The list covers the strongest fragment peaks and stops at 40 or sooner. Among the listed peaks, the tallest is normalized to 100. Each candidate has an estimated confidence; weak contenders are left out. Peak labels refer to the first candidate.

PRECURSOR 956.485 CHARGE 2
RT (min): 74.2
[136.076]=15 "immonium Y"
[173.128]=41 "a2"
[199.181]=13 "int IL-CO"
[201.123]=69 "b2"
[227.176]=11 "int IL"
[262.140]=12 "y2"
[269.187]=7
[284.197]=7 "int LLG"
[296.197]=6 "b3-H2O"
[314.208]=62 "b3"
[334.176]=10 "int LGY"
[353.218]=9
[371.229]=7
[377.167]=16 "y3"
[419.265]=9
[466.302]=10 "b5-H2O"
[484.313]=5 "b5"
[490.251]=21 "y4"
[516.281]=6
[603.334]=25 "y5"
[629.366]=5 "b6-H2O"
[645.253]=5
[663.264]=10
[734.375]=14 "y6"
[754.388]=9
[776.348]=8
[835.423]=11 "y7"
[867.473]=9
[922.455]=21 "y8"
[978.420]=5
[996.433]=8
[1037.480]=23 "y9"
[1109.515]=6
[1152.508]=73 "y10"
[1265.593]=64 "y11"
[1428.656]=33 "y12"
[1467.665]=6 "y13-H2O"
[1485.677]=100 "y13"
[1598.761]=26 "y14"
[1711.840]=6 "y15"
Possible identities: {"SILLGYIDDSTMLLDDK": "99%"}
PTMs: none
Chemical formula: C84H138N18O30S
Calculated monoisotopic mass: 1910.9547 Da
Explained intensity: 88%
Bond coverage: 14 of 16
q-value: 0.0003
Observed mass: 1910.955 Da

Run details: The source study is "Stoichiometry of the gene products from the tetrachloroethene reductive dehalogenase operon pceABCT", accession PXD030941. Digestion enzyme: trypsin. What were the spectra measured on? Orbitrap Exploris 480.